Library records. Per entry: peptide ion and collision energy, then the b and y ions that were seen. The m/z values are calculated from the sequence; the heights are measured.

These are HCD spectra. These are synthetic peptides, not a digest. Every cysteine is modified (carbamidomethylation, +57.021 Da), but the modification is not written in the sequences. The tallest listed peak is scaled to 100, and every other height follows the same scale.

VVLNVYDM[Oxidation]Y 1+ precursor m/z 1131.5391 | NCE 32
182.0812 | 1 y1
199.1441 | 55 b2
312.2282 | 26 b3
329.1166 | 37 y2
426.2711 | 100 b4
444.1435 | 25 y3
525.3395 | 48 b5
607.2068 | 21 y4
706.2753 | 6 y5
803.4298 | 5 b7
820.3182 | 3 y6
933.4022 | 2 y7
950.4652 | 2 b8

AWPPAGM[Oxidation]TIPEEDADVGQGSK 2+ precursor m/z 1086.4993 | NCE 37
147.1128 | 18 y1
234.1448 | 23 y2
258.1237 | 38 b2
291.1663 | 51 y3
419.2249 | 16 y4
476.2463 | 86 y5
575.3148 | 69 y6
690.3417 | 24 y7
761.3788 | 27 y8
876.4058 | 10 y9
957.9411 | 16 y19++
1005.4484 | 12 y10
1231.5437 | 100 y12
1344.6278 | 8 y13
1445.6754 | 8 y14

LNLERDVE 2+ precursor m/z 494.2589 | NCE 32
148.0604 | 22 y1
228.1343 | 34 b2
247.1288 | 3 y2
371.1981 | 3 b6++
518.2569 | 17 y4
647.2995 | 37 y5
741.3890 | 20 b6
760.3835 | 100 y6
840.4574 | 6 b7
874.4265 | 71 y7

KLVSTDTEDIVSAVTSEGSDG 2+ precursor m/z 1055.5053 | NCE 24
191.0663 | 5 y2
242.1863 | 2 b2
278.0983 | 4 y3
335.1198 | 17 y4
341.2547 | 16 b3
428.2867 | 4 b4
464.1623 | 26 y5
529.3344 | 4 b5
551.1943 | 48 y6
551.7850 | 3 b10++
601.3192 | 6 b11++
644.3614 | 8 b6
644.8352 | 5 b12++
652.2421 | 100 y7
680.3538 | 10 b13++
729.8879 | 27 b14++
745.4091 | 5 b7
751.3104 | 37 y8
780.4118 | 25 b15++
822.3476 | 15 y9
823.9278 | 2 b16++
874.4517 | 13 b8
888.4491 | 6 b17++
909.3796 | 40 y10
916.9598 | 11 b18++
960.4758 | 11 b19++
989.4786 | 13 b9
1008.4480 | 19 y11
1017.9893 | 10 b20++
1102.5626 | 41 b10
1121.5321 | 2 y12
1201.6311 | 78 b11
1236.5590 | 2 y13
1288.6631 | 16 b12
1359.7002 | 24 b13
1458.7687 | 36 b14
1559.8163 | 5 b15

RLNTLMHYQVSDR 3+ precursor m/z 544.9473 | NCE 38
175.1190 | 43 y1
270.1924 | 1 b2
290.1459 | 1 y2
299.6872 | 2 b5++
377.1779 | 13 y3
384.2354 | 5 b3
433.7369 | 15 b7++
452.7172 | 11 y7++
476.2463 | 24 y4
485.2831 | 29 b4
515.2686 | 5 b8++
579.2979 | 6 b9++
598.3671 | 40 b5
604.3049 | 40 y5
729.4076 | 100 b6
767.3682 | 67 y6
866.4665 | 13 b7
904.4272 | 17 y7
1035.4677 | 7 y8

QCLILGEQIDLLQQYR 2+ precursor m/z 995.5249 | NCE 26
175.1190 | 9 y1
289.0965 | 30 b2
338.1823 | 12 y2
402.1806 | 51 b3
466.2408 | 19 y3
515.2646 | 45 b4
594.2994 | 31 y4
628.3487 | 19 b5
685.3702 | 5 b6
707.3835 | 22 y5
738.3963 | 8 y12++
794.9383 | 3 y13++
814.4128 | 9 b7
820.4676 | 20 y6
851.4803 | 2 y14++
931.4957 | 2 y15++
935.4945 | 44 y7
942.4713 | 7 b8
1048.5786 | 28 y8
1055.5554 | 7 b9
1170.5823 | 5 b10
1176.6372 | 31 y9
1283.6664 | 3 b11
1305.6797 | 17 y10
1362.7012 | 100 y11
1396.7505 | 3 b12
1475.7853 | 57 y12
1588.8694 | 11 y13
1701.9534 | 5 y14

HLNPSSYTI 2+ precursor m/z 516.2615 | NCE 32
132.1019 | 98 y1
233.1496 | 100 y2
251.1503 | 66 b2
365.1932 | 78 b3
450.7141 | 13 b8++
549.2780 | 29 b5
636.3100 | 71 b6
781.3727 | 45 y7
799.3734 | 80 b7
900.4210 | 29 b8

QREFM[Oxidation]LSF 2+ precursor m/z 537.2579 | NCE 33
166.0863 | 87 y1
253.1183 | 77 y2
281.1426 | 8 b4++
285.1670 | 7 b2
354.6603 | 60 b5++
411.2024 | 5 b6++
414.2096 | 22 b3
454.7184 | 11 b7++
561.2780 | 50 b4
708.3134 | 100 b5
821.3975 | 39 b6
908.4294 | 20 b7